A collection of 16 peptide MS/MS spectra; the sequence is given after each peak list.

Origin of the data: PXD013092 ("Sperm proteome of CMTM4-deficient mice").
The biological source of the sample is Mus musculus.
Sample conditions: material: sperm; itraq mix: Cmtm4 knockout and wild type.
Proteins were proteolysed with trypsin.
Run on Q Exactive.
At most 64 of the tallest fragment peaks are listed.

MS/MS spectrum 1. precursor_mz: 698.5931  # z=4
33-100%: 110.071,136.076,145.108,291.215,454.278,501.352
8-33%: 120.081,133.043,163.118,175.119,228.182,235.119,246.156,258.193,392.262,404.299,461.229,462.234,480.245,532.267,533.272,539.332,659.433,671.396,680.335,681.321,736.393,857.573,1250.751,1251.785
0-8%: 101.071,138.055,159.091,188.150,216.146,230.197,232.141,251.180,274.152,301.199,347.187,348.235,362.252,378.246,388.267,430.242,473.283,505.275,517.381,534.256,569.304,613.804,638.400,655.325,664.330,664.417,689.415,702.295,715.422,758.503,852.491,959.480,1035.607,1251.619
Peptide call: [iTRAQ4plex]-IPHSHENPSTTEC[Carbamidomethyl]SAFSTYPIK[iTRAQ4plex]
Reliability: 90%
Molecular formula: C117[13C]6H187N31[15N]2O39S
Calculated mass: 2790.3527 Da
Matched intensity: 44%
Order not fixed by the main ion series: P2-N7, P8-F16, S17-T18
Fragment matches: 291.215 (y1+), 404.299 (y2+), 501.352 (y3+), 251.180 (y3++), 664.417 (y4+), 852.491 (y6+), 258.193 (b1+), 959.480 (b7+), 480.245 (b7++), 613.804 (b10-H2O++), 664.330 (b11-H2O++), 230.197 (a1+), 702.295 (internal PHSHEN), 110.071 (H immonium), 120.081 (F immonium), 133.043 (C(cam) immonium), 136.076 (Y immonium), 145.108 (cleaved tag)

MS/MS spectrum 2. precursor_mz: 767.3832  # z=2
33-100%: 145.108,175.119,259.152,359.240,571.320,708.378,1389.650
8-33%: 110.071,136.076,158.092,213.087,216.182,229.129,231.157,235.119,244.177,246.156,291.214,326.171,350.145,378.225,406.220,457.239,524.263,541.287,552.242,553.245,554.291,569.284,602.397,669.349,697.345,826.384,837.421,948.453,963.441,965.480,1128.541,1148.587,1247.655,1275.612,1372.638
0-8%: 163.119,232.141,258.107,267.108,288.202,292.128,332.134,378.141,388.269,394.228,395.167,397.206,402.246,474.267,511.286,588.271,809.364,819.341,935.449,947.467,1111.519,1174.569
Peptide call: [iTRAQ4plex]-NFYQEHPDLAR
Reliability: 99%
Molecular formula: C66[13C]3H100N19[15N]O20
Calculated mass: 1532.7494 Da
Matched intensity: 77%
Order not fixed by the main ion series: none
Fragment matches: 175.119 (y1+), 246.156 (y2+), 359.240 (y3+), 474.267 (y4+), 571.320 (y5+), 708.378 (y6+), 837.421 (y7+), 965.480 (y8+), 1128.541 (y9+), 1275.612 (y10+), 259.152 (b1+), 406.220 (b2+), 569.284 (b3+), 697.345 (b4+), 826.384 (b5+), 963.441 (b6+), 588.271 (b8++), 158.092 (y1-NH3+), 229.129 (y2-NH3+), 457.239 (y4-NH3+), 554.291 (y5-NH3+), 947.467 (y8-H2O+), 948.453 (y8-NH3+), 1111.519 (y9-NH3+), 809.364 (b5-NH3+), 231.157 (a1+), 378.225 (a2+), 541.287 (a3+), 669.349 (a4+), 935.449 (a6+), 213.087 (internal PD), 235.119 (internal HP), 258.107 (internal QE), 267.108 (internal EH), 292.128 (internal YQ), 326.171 (internal PDL), 350.145 (internal HPD), 395.167 (internal QEH), 397.206 (internal PDLA), 110.071 (H immonium), 136.076 (Y immonium), 145.108 (cleaved tag)

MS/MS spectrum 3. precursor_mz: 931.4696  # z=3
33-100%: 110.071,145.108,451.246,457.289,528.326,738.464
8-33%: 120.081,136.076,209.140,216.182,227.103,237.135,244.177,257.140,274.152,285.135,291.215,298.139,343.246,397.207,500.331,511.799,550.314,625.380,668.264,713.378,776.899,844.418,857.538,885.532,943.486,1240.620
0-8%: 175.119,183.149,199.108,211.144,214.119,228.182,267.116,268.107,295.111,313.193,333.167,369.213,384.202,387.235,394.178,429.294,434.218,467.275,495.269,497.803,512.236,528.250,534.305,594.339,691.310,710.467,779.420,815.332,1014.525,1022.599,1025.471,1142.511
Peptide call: [iTRAQ4plex]-VVNAPIFHVNSDDPEAVMYVC[Carbamidomethyl]K[iTRAQ4plex]
Reliability: 99%
Molecular formula: C119[13C]6H194N30[15N]2O36S2
Calculated mass: 2791.3917 Da
Matched intensity: 90%
Order not fixed by the main ion series: V9-D13, P14-E15
Fragment matches: 291.215 (y1+), 451.246 (y2+), 550.314 (y3+), 713.378 (y4+), 844.418 (y5+), 943.486 (y6+), 1014.525 (y7+), 1240.620 (y9+), 244.177 (b1+), 343.246 (b2+), 457.289 (b3+), 528.326 (b4+), 625.380 (b5+), 738.464 (b6+), 885.532 (b7+), 1022.599 (b8+), 511.799 (b8++), 776.899 (b13++), 434.218 (y2-NH3+), 216.182 (a1+), 429.294 (a3+), 500.331 (a4+), 710.467 (a6+), 857.538 (a7+), 183.149 (internal PI-CO), 199.108 (internal PE-CO), 209.140 (internal HV-CO), 211.144 (internal PI), 214.119 (internal VN), 227.103 (internal PE), 237.135 (internal HV), 257.140 (internal FH-CO), 267.116 (internal MY-CO), 285.135 (internal FH), 295.111 (internal MY), 298.139 (internal PEA), 384.202 (internal FHV), 394.178 (internal VMY), 397.207 (internal PEAV), 495.269 (internal PIFH), 528.250 (internal PEAVM), 594.339 (internal PIFHV), 691.310 (internal PEAVMY), 110.071 (H immonium), 120.081 (F immonium), 136.076 (Y immonium), 145.108 (cleaved tag)

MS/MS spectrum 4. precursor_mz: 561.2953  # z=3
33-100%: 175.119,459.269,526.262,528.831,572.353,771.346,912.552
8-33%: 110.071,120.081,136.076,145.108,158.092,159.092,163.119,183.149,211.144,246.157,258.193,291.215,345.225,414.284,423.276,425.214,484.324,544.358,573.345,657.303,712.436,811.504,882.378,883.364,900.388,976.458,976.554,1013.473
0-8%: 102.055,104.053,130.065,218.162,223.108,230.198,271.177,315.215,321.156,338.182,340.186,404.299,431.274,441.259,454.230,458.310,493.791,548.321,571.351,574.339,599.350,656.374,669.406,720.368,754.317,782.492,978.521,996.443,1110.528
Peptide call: [iTRAQ4plex]-LSNLPLENMTSYR
Reliability: 99%
Molecular formula: C70[13C]3H120N19[15N]O23S
Calculated mass: 1680.8627 Da
Matched intensity: 59%
Order not fixed by the main ion series: none
Fragment matches: 175.119 (y1+), 338.182 (y2+), 425.214 (y3+), 526.262 (y4+), 657.303 (y5+), 771.346 (y6+), 900.388 (y7+), 1013.473 (y8+), 1110.528 (y9+), 258.193 (b1+), 345.225 (b2+), 459.269 (b3+), 572.353 (b4+), 669.406 (b5+), 782.492 (b6+), 158.092 (y1-NH3+), 321.156 (y2-NH3+), 754.317 (y6-NH3+), 882.378 (y7-H2O+), 883.364 (y7-NH3+), 996.443 (y8-NH3+), 441.259 (b3-H2O+), 230.198 (a1+), 431.274 (a3+), 544.358 (a4+), 183.149 (internal LP-CO), 211.144 (internal LP), 340.186 (internal PLE), 454.230 (internal PLEN), 102.055 (E immonium), 104.053 (M immonium), 136.076 (Y immonium), 145.108 (cleaved tag)

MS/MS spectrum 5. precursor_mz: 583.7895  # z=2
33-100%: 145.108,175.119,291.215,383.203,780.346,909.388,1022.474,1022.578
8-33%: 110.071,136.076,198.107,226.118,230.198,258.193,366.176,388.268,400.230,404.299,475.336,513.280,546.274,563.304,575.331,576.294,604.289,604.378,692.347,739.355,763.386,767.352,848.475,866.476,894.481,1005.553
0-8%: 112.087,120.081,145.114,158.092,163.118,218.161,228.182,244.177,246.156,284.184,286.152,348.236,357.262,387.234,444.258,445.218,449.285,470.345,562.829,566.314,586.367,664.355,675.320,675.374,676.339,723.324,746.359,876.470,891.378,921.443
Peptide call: [iTRAQ4plex]-LEGC[Carbamidomethyl]YPQR
Reliability: 99%
Molecular formula: C47[13C]3H79N14[15N]O15S
Calculated mass: 1165.5672 Da
Matched intensity: 40%
Order not fixed by the main ion series: P6-Q7
Fragment matches: 175.119 (y1+), 400.230 (y3+), 723.324 (y5+), 780.346 (y6+), 909.388 (y7+), 258.193 (b1+), 387.234 (b2+), 444.258 (b3+), 604.289 (b4+), 767.352 (b5+), 158.092 (y1-NH3+), 286.152 (y2-NH3+), 383.203 (y3-NH3+), 891.378 (y7-H2O+), 230.198 (a1+), 576.294 (a4+), 739.355 (a5+), 112.087 (R-NH3 immonium), 136.076 (Y immonium), 145.108 (cleaved tag)

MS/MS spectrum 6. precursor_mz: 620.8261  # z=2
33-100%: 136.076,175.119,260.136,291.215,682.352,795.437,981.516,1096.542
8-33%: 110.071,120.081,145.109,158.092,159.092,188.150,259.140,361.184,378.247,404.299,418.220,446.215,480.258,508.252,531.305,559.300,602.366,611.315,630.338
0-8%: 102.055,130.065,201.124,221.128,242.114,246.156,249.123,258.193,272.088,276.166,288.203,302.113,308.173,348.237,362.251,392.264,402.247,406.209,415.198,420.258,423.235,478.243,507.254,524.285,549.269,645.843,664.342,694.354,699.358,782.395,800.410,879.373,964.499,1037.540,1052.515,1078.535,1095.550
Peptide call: [iTRAQ4plex]-DWLASTFTR
Reliability: 99%
Molecular formula: C54[13C]3H85N14[15N]O16
Calculated mass: 1239.6370 Da
Matched intensity: 57%
Order not fixed by the main ion series: none
Fragment matches: 175.119 (y1+), 276.166 (y2+), 423.235 (y3+), 524.285 (y4+), 611.315 (y5+), 682.352 (y6+), 795.437 (y7+), 981.516 (y8+), 260.136 (b1+), 446.215 (b2+), 559.300 (b3+), 630.338 (b4+), 158.092 (y1-NH3+), 259.140 (y2-NH3+), 406.209 (y3-NH3+), 507.254 (y4-NH3+), 664.342 (y6-H2O+), 699.358 (b5-H2O+), 800.410 (b6-H2O+), 418.220 (a2+), 531.305 (a3+), 221.128 (internal TF-CO), 249.123 (internal TF), 120.081 (F immonium), 159.092 (W immonium), 145.109 (cleaved tag)

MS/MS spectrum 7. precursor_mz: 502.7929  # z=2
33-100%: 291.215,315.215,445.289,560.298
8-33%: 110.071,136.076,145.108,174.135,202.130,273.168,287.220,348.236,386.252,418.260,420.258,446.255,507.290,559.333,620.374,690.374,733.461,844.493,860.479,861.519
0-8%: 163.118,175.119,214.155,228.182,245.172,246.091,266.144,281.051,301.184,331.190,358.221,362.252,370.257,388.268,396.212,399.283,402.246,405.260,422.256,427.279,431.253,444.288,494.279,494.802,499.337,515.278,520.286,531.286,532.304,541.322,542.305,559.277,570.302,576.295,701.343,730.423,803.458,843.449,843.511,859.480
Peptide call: [iTRAQ4plex]-GLMNPGK[iTRAQ4plex]
Reliability: 99%
Molecular formula: C38[13C]6H77N11[15N]2O11S
Calculated mass: 1003.5728 Da
Matched intensity: 61%
Order not fixed by the main ion series: none
Fragment matches: 291.215 (y1+), 348.236 (y2+), 445.289 (y3+), 559.333 (y4+), 690.374 (y5+), 803.458 (y6+), 202.130 (b1+), 315.215 (b2+), 446.255 (b3+), 560.298 (b4+), 427.279 (y3-H2O+), 541.322 (y4-H2O+), 542.305 (y4-NH3+), 174.135 (a1+), 287.220 (a2+), 418.260 (a3+), 532.304 (a4+), 494.279 (prec-NH3++), 246.091 (internal MN), 145.108 (cleaved tag)

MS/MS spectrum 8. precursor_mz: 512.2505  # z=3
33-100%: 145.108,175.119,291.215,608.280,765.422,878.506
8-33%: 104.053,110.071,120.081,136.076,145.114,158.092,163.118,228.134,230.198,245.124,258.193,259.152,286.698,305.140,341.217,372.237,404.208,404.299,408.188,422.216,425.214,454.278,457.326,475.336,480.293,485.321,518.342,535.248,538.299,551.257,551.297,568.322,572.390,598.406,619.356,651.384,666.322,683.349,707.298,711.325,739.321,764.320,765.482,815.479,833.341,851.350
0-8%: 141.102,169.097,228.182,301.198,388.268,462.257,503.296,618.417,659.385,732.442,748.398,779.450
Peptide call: [iTRAQ4plex]-NYEGMIDNYK[iTRAQ4plex]
Reliability: 99%
Molecular formula: C62[13C]6H103N15[15N]2O21S
Calculated mass: 1533.7377 Da
Matched intensity: 37%
Order not fixed by the main ion series: none
Fragment matches: 291.215 (y1+), 454.278 (y2+), 568.322 (y3+), 683.349 (y4+), 259.152 (b1+), 422.216 (b2+), 551.257 (b3+), 608.280 (b4+), 739.321 (b5+), 551.297 (y3-NH3+), 666.322 (y4-NH3+), 404.208 (b2-H2O+), 711.325 (a5+), 104.053 (M immonium), 136.076 (Y immonium), 145.108 (cleaved tag)

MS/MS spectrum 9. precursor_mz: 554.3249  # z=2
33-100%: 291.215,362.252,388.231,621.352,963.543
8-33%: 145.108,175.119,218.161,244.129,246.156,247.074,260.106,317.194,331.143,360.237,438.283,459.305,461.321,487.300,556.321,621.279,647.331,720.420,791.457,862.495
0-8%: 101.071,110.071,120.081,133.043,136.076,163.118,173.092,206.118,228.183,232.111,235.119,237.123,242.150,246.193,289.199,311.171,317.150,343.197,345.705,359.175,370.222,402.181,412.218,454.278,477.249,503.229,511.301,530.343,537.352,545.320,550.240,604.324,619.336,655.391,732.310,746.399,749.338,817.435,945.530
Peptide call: [iTRAQ4plex]-TAAVC[Carbamidomethyl]VAK[iTRAQ4plex]
Reliability: 99%
Molecular formula: C42[13C]6H86N12[15N]2O13S
Calculated mass: 1106.6362 Da
Matched intensity: 75%
Order not fixed by the main ion series: none
Fragment matches: 291.215 (y1+), 362.252 (y2+), 461.321 (y3+), 621.352 (y4+), 720.420 (y5+), 791.457 (y6+), 862.495 (y7+), 246.156 (b1+), 317.194 (b2+), 388.231 (b3+), 487.300 (b4+), 647.331 (b5+), 746.399 (b6+), 817.435 (b7+), 604.324 (y4-NH3+), 370.222 (b3-H2O+), 218.161 (a1+), 289.199 (a2+), 360.237 (a3+), 459.305 (a4+), 619.336 (a5+), 545.320 (prec-H2O++), 232.111 (internal VC[Carbamidomethyl]-CO), 242.150 (internal AAV), 260.106 (internal VC[Carbamidomethyl]), 331.143 (internal AVC[Carbamidomethyl]), 359.175 (internal VC[Carbamidomethyl]V), 402.181 (internal AAVC[Carbamidomethyl]), 133.043 (C(cam) immonium), 145.108 (cleaved tag)

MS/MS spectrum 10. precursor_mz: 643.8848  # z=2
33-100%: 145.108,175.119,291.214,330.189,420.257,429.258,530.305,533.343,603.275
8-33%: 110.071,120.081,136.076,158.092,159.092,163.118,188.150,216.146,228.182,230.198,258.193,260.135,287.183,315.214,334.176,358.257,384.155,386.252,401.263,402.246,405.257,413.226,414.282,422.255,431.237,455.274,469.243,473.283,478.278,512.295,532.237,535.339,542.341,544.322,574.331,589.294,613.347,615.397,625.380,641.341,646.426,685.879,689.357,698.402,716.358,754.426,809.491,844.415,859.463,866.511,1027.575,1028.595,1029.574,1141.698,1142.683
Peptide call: [iTRAQ4plex]-LYGYLIEK[iTRAQ4plex]
Reliability: 99%
Molecular formula: C57[13C]6H99N11[15N]2O15
Calculated mass: 1285.7526 Da
Matched intensity: 38%
Order not fixed by the main ion series: none
Fragment matches: 291.214 (y1+), 420.257 (y2+), 533.343 (y3+), 646.426 (y4+), 809.491 (y5+), 866.511 (y6+), 1029.574 (y7+), 258.193 (b1+), 478.278 (b3+), 641.341 (b4+), 754.426 (b5+), 402.246 (y2-H2O+), 230.198 (a1+), 613.347 (a4+), 334.176 (internal GYL), 384.155 (internal YGY), 136.076 (Y immonium), 145.108 (cleaved tag)

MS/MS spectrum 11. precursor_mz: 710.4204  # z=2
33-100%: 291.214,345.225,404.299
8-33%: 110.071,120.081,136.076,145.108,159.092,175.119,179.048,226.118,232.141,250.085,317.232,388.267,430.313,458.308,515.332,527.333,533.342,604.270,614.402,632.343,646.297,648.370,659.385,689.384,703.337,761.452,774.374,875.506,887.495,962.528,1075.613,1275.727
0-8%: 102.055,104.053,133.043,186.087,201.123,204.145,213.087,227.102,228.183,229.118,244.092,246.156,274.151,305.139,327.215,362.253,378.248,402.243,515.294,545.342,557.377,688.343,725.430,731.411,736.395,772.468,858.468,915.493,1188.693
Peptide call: [iTRAQ4plex]-SLLSNLDEIK[iTRAQ4plex]
Reliability: 99%
Molecular formula: C57[13C]6H110N14[15N]2O20
Calculated mass: 1418.8224 Da
Matched intensity: 56%
Order not fixed by the main ion series: none
Fragment matches: 291.214 (y1+), 404.299 (y2+), 533.342 (y3+), 648.370 (y4+), 761.452 (y5+), 962.528 (y7+), 1075.613 (y8+), 1188.693 (y9+), 232.141 (b1+), 345.225 (b2+), 458.308 (b3+), 545.342 (b4+), 659.385 (b5+), 772.468 (b6+), 887.495 (b7+), 515.332 (y3-H2O+), 858.468 (y6-NH3+), 327.215 (b2-H2O+), 527.333 (b4-H2O+), 204.145 (a1+), 317.232 (a2+), 430.313 (a3+), 201.123 (internal LS), 229.118 (internal LD), 102.055 (E immonium), 145.108 (cleaved tag)

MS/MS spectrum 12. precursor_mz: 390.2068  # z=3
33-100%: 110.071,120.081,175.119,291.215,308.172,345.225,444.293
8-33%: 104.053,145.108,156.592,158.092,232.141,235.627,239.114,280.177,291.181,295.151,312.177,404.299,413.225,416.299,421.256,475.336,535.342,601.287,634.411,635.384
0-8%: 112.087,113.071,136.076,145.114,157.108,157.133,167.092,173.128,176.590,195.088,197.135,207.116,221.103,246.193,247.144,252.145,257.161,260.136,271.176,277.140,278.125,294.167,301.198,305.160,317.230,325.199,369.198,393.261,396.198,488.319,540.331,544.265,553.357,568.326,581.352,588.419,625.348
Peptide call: [iTRAQ4plex]-YIFGMTHR
Reliability: 99%
Molecular formula: C51[13C]3H81N14[15N]O12S
Calculated mass: 1167.5981 Da
Matched intensity: 57%
Order not fixed by the main ion series: none
Fragment matches: 175.119 (y1+), 312.177 (y2+), 156.592 (y2++), 413.225 (y3+), 207.116 (y3++), 544.265 (y4+), 601.287 (y5+), 308.172 (b1+), 421.256 (b2+), 568.326 (b3+), 625.348 (b4+), 157.108 (y1-H2O+), 158.092 (y1-NH3+), 294.167 (y2-H2O+), 295.151 (y2-NH3+), 396.198 (y3-NH3+), 280.177 (a1+), 393.261 (a2+), 540.331 (a3+), 221.103 (internal TH-H2O), 239.114 (internal TH), 104.053 (M immonium), 110.071 (H immonium), 112.087 (R-NH3 immonium), 120.081 (F immonium), 136.076 (Y immonium), 145.108 (cleaved tag)

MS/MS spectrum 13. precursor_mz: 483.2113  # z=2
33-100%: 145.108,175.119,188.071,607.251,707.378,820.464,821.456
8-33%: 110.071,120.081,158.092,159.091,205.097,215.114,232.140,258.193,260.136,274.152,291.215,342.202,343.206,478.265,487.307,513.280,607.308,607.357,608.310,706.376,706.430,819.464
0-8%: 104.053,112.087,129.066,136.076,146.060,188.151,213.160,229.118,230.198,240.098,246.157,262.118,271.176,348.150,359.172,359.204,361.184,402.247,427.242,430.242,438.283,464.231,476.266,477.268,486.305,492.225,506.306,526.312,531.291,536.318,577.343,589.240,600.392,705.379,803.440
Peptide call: [iTRAQ4plex]-ESMDPGW
Reliability: 90%
Molecular formula: C39[13C]3H60N9[15N]O14S
Calculated mass: 964.4082 Da
Matched intensity: 19%
Order not fixed by the main ion series: none
Fragment matches: 205.097 (y1+), 262.118 (y2+), 359.172 (y3+), 274.152 (b1+), 361.184 (b2+), 492.225 (b3+), 607.251 (b4+), 589.240 (b4-H2O+), 246.157 (a1+), 464.231 (a3+), 104.053 (M immonium), 159.091 (W immonium), 145.108 (cleaved tag)

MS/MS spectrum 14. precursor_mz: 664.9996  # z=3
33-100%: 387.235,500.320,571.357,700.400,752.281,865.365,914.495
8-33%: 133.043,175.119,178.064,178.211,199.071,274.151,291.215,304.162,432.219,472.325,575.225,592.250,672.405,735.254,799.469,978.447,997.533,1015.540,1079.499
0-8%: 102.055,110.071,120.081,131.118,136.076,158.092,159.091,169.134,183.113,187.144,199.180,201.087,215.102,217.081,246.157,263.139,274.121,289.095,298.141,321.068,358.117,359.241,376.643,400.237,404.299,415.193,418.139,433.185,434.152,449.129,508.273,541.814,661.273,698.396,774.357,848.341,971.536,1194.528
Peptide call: [iTRAQ4plex]-ELLAEVDTILC[Carbamidomethyl]C[Carbamidomethyl]QER
Reliability: 99%
Molecular formula: C80[13C]3H141N22[15N]O29S2
Calculated mass: 1991.9778 Da
Matched intensity: 86%
Order not fixed by the main ion series: none
Fragment matches: 175.119 (y1+), 304.162 (y2+), 432.219 (y3+), 592.250 (y4+), 752.281 (y5+), 376.643 (y5++), 865.365 (y6+), 433.185 (y6++), 978.447 (y7+), 1079.499 (y8+), 1194.528 (y9+), 274.151 (b1+), 387.235 (b2+), 500.320 (b3+), 571.357 (b4+), 700.400 (b5+), 799.469 (b6+), 914.495 (b7+), 1015.540 (b8+), 158.092 (y1-NH3+), 415.193 (y3-NH3+), 575.225 (y4-NH3+), 735.254 (y5-NH3+), 848.341 (y6-NH3+), 997.533 (b8-H2O+), 246.157 (a1+), 359.241 (a2+), 472.325 (a3+), 672.405 (a5+), 199.071 (internal DT-H2O), 201.087 (internal AE), 215.102 (internal VD), 217.081 (internal DT), 274.121 (internal LC[Carbamidomethyl]), 289.095 (internal C[Carbamidomethyl]Q), 321.068 (internal C[Carbamidomethyl]C[Carbamidomethyl]), 418.139 (internal C[Carbamidomethyl]QE), 434.152 (internal LC[Carbamidomethyl]C[Carbamidomethyl]), 449.129 (internal C[Carbamidomethyl]C[Carbamidomethyl]Q), 102.055 (E immonium), 133.043 (C(cam) immonium)

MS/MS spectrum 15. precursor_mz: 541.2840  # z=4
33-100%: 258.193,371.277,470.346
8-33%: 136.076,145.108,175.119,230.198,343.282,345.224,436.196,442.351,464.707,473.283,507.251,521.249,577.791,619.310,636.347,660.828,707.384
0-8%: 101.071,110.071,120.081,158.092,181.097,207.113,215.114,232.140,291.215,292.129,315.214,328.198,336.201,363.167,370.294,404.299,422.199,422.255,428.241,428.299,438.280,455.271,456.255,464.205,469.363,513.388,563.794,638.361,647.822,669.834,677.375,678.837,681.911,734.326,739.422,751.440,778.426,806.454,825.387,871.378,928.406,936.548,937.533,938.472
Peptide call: [iTRAQ4plex]-C[Carbamidomethyl]VNSEHGLLTTVAYQLGR
Reliability: 99%
Molecular formula: C90[13C]3H152N27[15N]O29S
Calculated mass: 2161.1072 Da
Matched intensity: 35%
Order not fixed by the main ion series: C1-E5
Fragment matches: 175.119 (y1+), 232.140 (y2+), 345.224 (y3+), 473.283 (y4+), 636.347 (y5+), 707.384 (y6+), 806.454 (y7+), 734.326 (b5+), 871.378 (b6+), 436.196 (b6++), 928.406 (b7+), 464.707 (b7++), 521.249 (b8++), 577.791 (b9++), 678.837 (b11++), 158.092 (y1-NH3+), 215.114 (y2-NH3+), 328.198 (y3-NH3+), 455.271 (y4-H2O+), 456.255 (y4-NH3+), 669.834 (b11-H2O++), 363.167 (internal AYQ), 101.071 (Q immonium), 110.071 (H immonium), 136.076 (Y immonium), 145.108 (cleaved tag)

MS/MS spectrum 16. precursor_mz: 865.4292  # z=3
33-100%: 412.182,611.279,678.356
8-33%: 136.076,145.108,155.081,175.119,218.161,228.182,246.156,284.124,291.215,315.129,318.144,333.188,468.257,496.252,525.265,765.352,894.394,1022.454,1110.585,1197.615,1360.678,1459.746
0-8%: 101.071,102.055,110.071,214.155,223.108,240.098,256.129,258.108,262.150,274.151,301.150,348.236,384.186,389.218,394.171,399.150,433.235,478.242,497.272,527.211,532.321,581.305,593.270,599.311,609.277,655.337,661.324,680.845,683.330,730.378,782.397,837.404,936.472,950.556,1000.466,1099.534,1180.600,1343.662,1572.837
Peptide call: [iTRAQ4plex]-TSYDPGEQIVYSC[Carbamidomethyl]K[iTRAQ4plex]PGYVSR
Reliability: 99%
Molecular formula: C109[13C]6H176N28[15N]2O36S
Calculated mass: 2593.2726 Da
Matched intensity: 83%
Order not fixed by the main ion series: P5-G6, G16-V18
Fragment matches: 175.119 (y1+), 262.150 (y2+), 581.305 (y5+), 678.356 (y6+), 950.556 (y7+), 1110.585 (y8+), 1197.615 (y9+), 599.311 (y9++), 1360.678 (y10+), 680.845 (y10++), 1459.746 (y11+), 730.378 (y11++), 1572.837 (y12+), 246.156 (b1+), 333.188 (b2+), 496.252 (b3+), 611.279 (b4+), 765.352 (b6+), 894.394 (b7+), 1022.454 (b8+), 661.324 (y6-NH3+), 1343.662 (y10-NH3+), 478.242 (b3-H2O+), 593.270 (b4-H2O+), 218.161 (a1+), 468.257 (a3+), 155.081 (internal PG), 240.098 (internal EQ-H2O), 258.108 (internal EQ), 284.124 (internal PGE), 315.129 (internal GEQ), 318.144 (internal PGY), 399.150 (internal DPGE), 412.182 (internal PGEQ), 433.235 (internal C[Carbamidomethyl]K[iTRAQ4plex]), 525.265 (internal PGEQI), 683.330 (internal YSC[Carbamidomethyl]K[iTRAQ4plex]), 101.071 (Q immonium), 102.055 (E immonium), 136.076 (Y immonium), 145.108 (cleaved tag)